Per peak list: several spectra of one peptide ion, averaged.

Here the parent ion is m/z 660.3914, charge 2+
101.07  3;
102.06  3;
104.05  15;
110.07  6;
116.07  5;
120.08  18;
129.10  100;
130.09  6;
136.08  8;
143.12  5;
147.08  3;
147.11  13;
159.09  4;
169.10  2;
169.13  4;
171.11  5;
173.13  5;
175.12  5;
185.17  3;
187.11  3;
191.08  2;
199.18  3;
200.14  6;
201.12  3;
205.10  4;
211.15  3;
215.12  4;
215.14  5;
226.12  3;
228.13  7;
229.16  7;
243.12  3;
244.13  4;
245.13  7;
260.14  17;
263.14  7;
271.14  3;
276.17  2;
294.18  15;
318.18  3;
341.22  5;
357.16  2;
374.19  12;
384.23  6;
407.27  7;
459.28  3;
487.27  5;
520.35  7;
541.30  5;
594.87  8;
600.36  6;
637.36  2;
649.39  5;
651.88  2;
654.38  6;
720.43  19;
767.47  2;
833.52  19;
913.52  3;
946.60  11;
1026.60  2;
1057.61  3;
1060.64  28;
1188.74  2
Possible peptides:
- MKNLIAELLFK	99%
PTMs: none; Matched intensity: 71%
Peak assignments:
101.07  3 unassigned;
102.06  3 imm E;
104.05  15 imm M;
110.07  6 unassigned;
116.07  5 unassigned;
120.08  18 imm F;
129.10  100 y1-H2O;
130.09  6 y1-NH3;
136.08  8 unassigned;
143.12  5 unassigned;
147.08  3 unassigned;
147.11  13 y1;
159.09  4 unassigned;
169.10  2 unassigned;
169.13  4 unassigned;
171.11  5 unassigned;
173.13  5 unassigned;
175.12  5 unassigned;
185.17  3 unassigned;
187.11  3 unassigned;
191.08  2 unassigned;
199.18  3 unassigned;
200.14  6 internal NL-CO;
201.12  3 unassigned;
205.10  4 unassigned;
211.15  3 unassigned;
215.12  4 unassigned;
215.14  5 unassigned;
226.12  3 unassigned;
228.13  7 internal NL;
229.16  7 unassigned;
243.12  3 b2-NH3;
244.13  4 unassigned;
245.13  7 unassigned;
260.14  17 b2;
263.14  7 unassigned;
271.14  3 unassigned;
276.17  2 y2-H2O;
294.18  15 y2;
318.18  3 unassigned;
341.22  5 internal NLI;
357.16  2 b3-NH3;
374.19  12 b3;
384.23  6 unassigned;
407.27  7 y3;
459.28  3 a4;
487.27  5 b4;
520.35  7 y4;
541.30  5 unassigned;
594.87  8 y10++;
600.36  6 b5;
637.36  2 unassigned;
649.39  5 y5;
651.88  2 p-NH3++;
654.38  6 unassigned;
720.43  19 y6;
767.47  2 unassigned;
833.52  19 y7;
913.52  3 b8;
946.60  11 y8;
1026.60  2 b9;
1057.61  3 unassigned;
1060.64  28 y9;
1188.74  2 y10

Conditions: Organism of origin: Escherichia coli. Fragmentation mode: HCD.